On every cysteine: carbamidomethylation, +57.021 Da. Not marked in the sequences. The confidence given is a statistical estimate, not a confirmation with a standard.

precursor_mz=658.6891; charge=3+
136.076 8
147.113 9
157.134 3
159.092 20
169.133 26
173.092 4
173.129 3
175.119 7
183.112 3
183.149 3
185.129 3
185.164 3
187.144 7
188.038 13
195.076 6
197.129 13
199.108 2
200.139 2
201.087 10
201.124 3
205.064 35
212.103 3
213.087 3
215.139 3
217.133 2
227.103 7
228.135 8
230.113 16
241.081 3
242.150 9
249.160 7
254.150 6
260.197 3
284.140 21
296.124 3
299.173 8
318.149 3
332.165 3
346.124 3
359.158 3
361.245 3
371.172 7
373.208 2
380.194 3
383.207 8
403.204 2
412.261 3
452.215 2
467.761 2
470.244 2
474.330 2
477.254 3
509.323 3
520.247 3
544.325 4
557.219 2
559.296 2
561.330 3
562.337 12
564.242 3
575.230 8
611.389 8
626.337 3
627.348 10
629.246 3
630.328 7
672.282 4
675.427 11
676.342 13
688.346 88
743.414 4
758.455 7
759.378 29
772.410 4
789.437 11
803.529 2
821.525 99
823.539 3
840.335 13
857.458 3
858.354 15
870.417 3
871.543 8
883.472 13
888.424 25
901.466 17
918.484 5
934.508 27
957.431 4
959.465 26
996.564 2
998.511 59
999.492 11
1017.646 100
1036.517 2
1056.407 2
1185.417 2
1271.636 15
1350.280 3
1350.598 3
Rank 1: TQEESPWVPVPLHTLIK
Certainty: fairly confident
Also possible: none in contention
Modifications: none; Elemental formula: C92H144N22O26; Explained intensity: 33%; Bond coverage: 12 of 16; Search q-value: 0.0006; From protein: fructose-2,6-bisphosphate 2-phosphatase (SMACR_08713, A0A8S8ZIY7); Organism: Sordaria macrospora
Explained peaks:
147.113,y1
260.197,y2
187.144,y3^2+
474.330,y4
611.389,y5
821.525,y7
1017.646,y9
509.323,y9^2+
230.113,b2
359.158,b3
575.230,b5
672.282,b6
858.354,b7
957.431,b8
212.103,b2-18
213.087,b2-17
557.219,b5-18
346.124,int(EES)
371.172,int(SPW)
383.207,int(PWV)
544.325,int(PVPLH)
562.337,int(PLHTL)
159.092,imm W

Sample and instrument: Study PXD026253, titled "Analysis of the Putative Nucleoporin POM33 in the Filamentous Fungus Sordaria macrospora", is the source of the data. This one is from Sordaria macrospora. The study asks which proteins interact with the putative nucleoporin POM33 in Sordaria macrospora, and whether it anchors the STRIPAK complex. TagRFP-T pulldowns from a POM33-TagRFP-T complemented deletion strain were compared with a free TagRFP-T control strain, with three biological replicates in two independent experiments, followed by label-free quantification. Conditions of this sample: material: mycelium; medium: biomalt maize medium (BMM), liquid; time: 3 days growth; extract: anti-TagRFP-T pulldown, in-gel tryptic digest. Digestion was done with trypsin. Mass spectrometer: Q Exactive HF. Charge deconvolution was applied to those fragments whose charge was readable.